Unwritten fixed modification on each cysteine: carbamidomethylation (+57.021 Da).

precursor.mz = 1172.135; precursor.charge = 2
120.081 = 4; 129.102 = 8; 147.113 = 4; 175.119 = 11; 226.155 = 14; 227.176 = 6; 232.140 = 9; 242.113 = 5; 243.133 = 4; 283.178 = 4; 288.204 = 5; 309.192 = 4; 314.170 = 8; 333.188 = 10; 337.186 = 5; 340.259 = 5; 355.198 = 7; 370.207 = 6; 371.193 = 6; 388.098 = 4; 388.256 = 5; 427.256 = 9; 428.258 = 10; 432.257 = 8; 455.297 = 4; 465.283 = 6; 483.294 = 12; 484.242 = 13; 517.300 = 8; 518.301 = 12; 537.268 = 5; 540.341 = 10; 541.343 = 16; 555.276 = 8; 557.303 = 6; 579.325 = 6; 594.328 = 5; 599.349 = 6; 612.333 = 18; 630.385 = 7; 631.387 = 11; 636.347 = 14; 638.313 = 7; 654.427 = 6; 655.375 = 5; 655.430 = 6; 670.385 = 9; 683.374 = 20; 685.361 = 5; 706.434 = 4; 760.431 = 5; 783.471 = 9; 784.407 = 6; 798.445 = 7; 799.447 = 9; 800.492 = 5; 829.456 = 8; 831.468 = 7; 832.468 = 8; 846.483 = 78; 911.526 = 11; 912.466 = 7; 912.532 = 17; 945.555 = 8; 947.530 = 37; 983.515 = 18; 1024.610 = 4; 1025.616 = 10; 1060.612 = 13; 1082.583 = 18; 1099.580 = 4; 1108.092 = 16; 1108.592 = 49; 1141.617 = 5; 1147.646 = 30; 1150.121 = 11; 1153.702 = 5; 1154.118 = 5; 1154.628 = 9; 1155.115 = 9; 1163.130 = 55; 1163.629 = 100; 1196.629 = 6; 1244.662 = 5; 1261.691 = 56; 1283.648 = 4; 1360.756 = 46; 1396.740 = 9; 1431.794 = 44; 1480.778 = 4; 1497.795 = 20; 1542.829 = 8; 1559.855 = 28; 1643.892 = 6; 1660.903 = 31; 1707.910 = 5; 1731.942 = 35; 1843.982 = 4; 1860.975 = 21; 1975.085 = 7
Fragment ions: 175.119 y1+ +R; 232.140 y2+ +G; 333.188 y3+ +T; 432.257 y4+ +V; 579.325 y5+ +F; 636.347 y6+ +G; 846.483 y8+ +PL; 947.530 y9+ +T; 1060.612 y10+ +L; 1147.646 y11+ +S; 1261.691 y12+ +N; 1360.756 y13+ +V; 1431.794 y14+ +A; 1559.855 y15+ +Q; 1660.903 y16+ +T; 1731.942 y17+ +A; 1860.975 y18+ +E; 1108.092 y22++; 226.155 b2+ +KP; 283.178 b3+ +G; 370.207 b4+ +S; 483.294 b5+ +L; 612.333 b6+ +E; 683.374 b7+ +A; 983.515 b10+ +TQA; 1082.583 b11+ +V; 1196.629 b12+ +N; 1283.648 b13+ +S; 1396.740 b14+ +L; 1497.795 b15+ +T; 1707.910 b17+ +PL; 829.456 y8-NH3+; 1244.662 y12-NH3+; 1542.829 y15-NH3+; 1643.892 y16-NH3+; 1099.580 y22-NH3++; 465.283 b5-H2O+; 594.328 b6-H2O+; 1480.778 b15-NH3+; 455.297 a5+; 655.375 a7+; 1163.130 precursor-H2O++; 1163.629 precursor-NH3++; 242.113 int. PGS; 243.133 int. LE; 314.170 int. LEA; 355.198 int. PGSL; 484.242 int. PGSLE; 555.276 int. PGSLEA; 120.081 immonium F
ID: KPGSLEATQAVNSLTPLGFVTGR, 99%
Theoretical neutral mass: 2342.2594 Da | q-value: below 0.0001 | Protein: Little elongation complex subunit 1 (Ice1, E9Q286) | Residues: 415-437

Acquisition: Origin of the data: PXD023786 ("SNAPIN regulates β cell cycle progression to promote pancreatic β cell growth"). Biological source: Mus musculus. Sample conditions: strain: Min6; material: pancreatic beta cell line cells; treatment: anti-Flag pull-down; extract: Flag immunoprecipitation eluate. The protease here was trypsin. Mass spectrometer: Orbitrap Fusion Lumos. Fragmentation method: HCD.